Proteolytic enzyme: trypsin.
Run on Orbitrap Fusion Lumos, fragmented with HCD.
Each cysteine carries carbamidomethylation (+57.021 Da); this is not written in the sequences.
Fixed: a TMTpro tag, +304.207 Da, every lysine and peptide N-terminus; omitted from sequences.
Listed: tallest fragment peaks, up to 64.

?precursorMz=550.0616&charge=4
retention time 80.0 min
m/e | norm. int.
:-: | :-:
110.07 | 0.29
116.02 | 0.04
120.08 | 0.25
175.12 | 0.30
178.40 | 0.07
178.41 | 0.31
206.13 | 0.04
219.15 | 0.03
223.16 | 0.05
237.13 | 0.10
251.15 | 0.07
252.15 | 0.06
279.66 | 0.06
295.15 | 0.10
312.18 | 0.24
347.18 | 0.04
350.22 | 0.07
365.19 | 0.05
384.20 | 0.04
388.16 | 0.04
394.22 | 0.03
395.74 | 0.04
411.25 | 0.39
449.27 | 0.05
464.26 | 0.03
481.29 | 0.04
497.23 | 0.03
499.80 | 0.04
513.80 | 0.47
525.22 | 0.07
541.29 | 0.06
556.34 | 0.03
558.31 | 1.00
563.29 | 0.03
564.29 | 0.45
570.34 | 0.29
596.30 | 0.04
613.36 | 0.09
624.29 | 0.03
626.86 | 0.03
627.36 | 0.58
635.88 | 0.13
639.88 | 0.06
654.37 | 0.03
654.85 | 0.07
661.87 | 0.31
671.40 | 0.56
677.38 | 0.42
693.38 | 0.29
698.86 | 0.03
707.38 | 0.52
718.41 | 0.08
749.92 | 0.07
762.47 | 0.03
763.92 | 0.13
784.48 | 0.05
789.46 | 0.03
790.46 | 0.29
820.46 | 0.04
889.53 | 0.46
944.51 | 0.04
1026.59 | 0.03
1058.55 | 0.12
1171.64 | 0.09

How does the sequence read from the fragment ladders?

Neutral mass 2196.217 Da (precursor m/z 550.0616, 4+).

y ions, from the C-terminus, starting at water plus a proton (19.018):
y1 175.12: +156.10 = R
y2 312.18: +137.06 = H
y3 411.25: +99.07 = V
y4 558.31: +147.06 = F
y5 671.40: +113.09 = L/I
y6 784.48: +113.08 = L/I
y7 944.51: +160.03 = C(+57.02)
y8 1058.55: +114.04 = N
y9 1171.64: +113.09 = L/I
Step from the final y ion to the whole peptide (MH+): 1025.58 = residues left unassigned

Stepping through the b ions from the N-terminus, beginning from a proton (1.007):
b2 449.27: +448.26 = possibly G + S, after taking off the terminal +304.21 (order not shown)
b3 564.29: +115.02 = D
b4 677.38: +113.09 = L/I
b5 790.46: +113.08 = L/I
b6 889.53: +99.07 = V
b7 1026.59: +137.06 = H

Putting the steps together: [448.26 Da]DLLVHLNCLLFVHR. This is not a full sequence. I and L are not distinguished.

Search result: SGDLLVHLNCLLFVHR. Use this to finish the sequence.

448.26 Da is [+304.2071]-SG, whose residues add up to 448.261.
Calculated mass 2196.216 Da; observed 2196.217 Da.

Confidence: almost certain
Annotation: y1 = 175.12; y2 = 312.18; y3 = 411.25; y3 2+ = 206.13; y4 = 558.31; y4 2+ = 279.66; y5 = 671.40; y6 = 784.48; y7 = 944.51; y8 = 1058.55; y9 = 1171.64; y10 2+ = 654.85; b2 = 449.27; b3 = 564.29; b4 = 677.38; b5 = 790.46; b6 = 889.53; b7 = 1026.59; b7 2+ = 513.80; b8 2+ = 570.34; b9 2+ = 627.36; b10 2+ = 707.38; b11 2+ = 763.92; b12 2+ = 820.46; y2-NH3 = 295.15; y3-NH3 = 394.22; y4-NH3 = 541.29; y5-NH3 = 654.37; b10-NH3 2+ = 698.86; a5 = 762.47; int. HL-CO = 223.16; int. VH = 237.13; int. HL = 251.15; int. LVH = 350.22; int. HLN = 365.19; int. FVH = 384.20; int. LNC = 388.16; int. VHLN = 464.26; int. HLNC = 525.22; Imm-H = 110.07; Imm-F = 120.08